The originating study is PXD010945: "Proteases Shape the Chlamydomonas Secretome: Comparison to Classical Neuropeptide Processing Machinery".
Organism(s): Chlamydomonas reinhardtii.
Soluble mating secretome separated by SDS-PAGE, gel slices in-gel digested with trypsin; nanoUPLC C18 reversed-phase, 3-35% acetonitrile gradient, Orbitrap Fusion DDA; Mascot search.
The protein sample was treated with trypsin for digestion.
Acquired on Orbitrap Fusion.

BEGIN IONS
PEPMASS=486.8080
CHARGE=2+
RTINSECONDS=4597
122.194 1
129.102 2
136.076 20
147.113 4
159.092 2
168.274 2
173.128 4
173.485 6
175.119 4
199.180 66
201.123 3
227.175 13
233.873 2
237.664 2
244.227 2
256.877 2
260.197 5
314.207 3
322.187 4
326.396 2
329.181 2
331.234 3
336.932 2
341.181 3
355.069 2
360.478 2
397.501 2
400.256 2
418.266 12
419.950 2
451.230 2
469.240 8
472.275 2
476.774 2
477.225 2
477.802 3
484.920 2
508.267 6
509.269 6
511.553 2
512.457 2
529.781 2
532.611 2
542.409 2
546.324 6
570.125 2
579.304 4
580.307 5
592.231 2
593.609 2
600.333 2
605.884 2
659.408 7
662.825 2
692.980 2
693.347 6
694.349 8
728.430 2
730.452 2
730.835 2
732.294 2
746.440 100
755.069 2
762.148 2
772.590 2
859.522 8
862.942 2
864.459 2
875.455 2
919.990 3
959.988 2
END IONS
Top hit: LISLQSAIK
Certainty: 0.99
Competing matches: none found
Mods: none
Calculated monoisotopic mass: 971.6015 Da
Mass error: -0.1 ppm
Intensity explained: 59%
Cleavages seen: 8 of 8
Observed mass: 971.601 Da
Residues whose order the peaks leave open: none
Assignments:
m/z 129.102: y1-H2O
m/z 147.113: y1
m/z 199.180: a2
m/z 201.123: y4-NH3^2+
m/z 227.175: b2
m/z 260.197: y2
m/z 314.207: b3
m/z 329.181: internal SLQ
m/z 331.234: y3
m/z 400.256: y4-H2O
m/z 418.266: y4
m/z 477.802: p-H2O^2+
m/z 546.324: y5
m/z 659.408: y6
m/z 728.430: y7-H2O
m/z 746.440: y7
m/z 859.522: y8